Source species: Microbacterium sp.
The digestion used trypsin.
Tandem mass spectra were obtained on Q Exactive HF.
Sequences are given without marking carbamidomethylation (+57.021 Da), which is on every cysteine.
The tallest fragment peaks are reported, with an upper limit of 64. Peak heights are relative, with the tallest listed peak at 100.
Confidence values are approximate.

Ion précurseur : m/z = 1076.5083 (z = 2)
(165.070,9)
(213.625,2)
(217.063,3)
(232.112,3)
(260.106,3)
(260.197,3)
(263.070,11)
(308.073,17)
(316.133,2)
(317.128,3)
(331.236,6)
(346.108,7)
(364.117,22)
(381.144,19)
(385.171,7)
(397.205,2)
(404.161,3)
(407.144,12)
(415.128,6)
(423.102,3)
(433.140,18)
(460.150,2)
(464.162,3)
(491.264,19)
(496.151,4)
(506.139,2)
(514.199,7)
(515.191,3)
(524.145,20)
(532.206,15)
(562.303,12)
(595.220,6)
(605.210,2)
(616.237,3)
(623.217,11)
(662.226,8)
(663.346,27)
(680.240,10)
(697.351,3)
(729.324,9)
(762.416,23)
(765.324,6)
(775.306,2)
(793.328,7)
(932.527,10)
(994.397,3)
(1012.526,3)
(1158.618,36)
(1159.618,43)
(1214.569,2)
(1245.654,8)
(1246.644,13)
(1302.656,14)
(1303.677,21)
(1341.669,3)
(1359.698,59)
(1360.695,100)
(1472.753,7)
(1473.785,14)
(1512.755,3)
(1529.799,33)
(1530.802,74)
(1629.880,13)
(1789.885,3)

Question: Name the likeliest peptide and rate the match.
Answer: TDM[Oxidation]CVGIGGSPEGIVTACAIK (confidence 99%)

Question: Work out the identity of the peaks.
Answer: int. CV-CO 232.112; int. CV 260.106; y2 260.197; int. DM[Oxidation] 263.070; int. M[Oxidation]C 308.073; int. CVG 317.128; y3 331.236; b3-H2O 346.108; b3 364.117; int. PEGI 397.205; int. TACA 404.161; int. M[Oxidation]CV 407.144; int. DM[Oxidation]C 423.102; b4-CH4SO 460.150; int. M[Oxidation]CVG 464.162; y4 491.264; a4 496.151; b4-H2O 506.139; b4 524.145; y5 562.303; a5 595.220; b5-H2O 605.210; b6-CH4SO 616.237; b5 623.217; b6-H2O 662.226; y6 663.346; b6 680.240; b7-CH4SO 729.324; y7 762.416; a7 765.324; b7-H2O 775.306; b7 793.328; y9 932.527; b10 994.397; y11 1158.618; y11 13C 1159.618; y12 1245.654; y13 1302.656; y14-H2O 1341.669; y14 1359.698; y15 1472.753; y16-NH3 1512.755; y16 1529.799

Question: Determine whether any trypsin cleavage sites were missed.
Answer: Missed cleavages: none.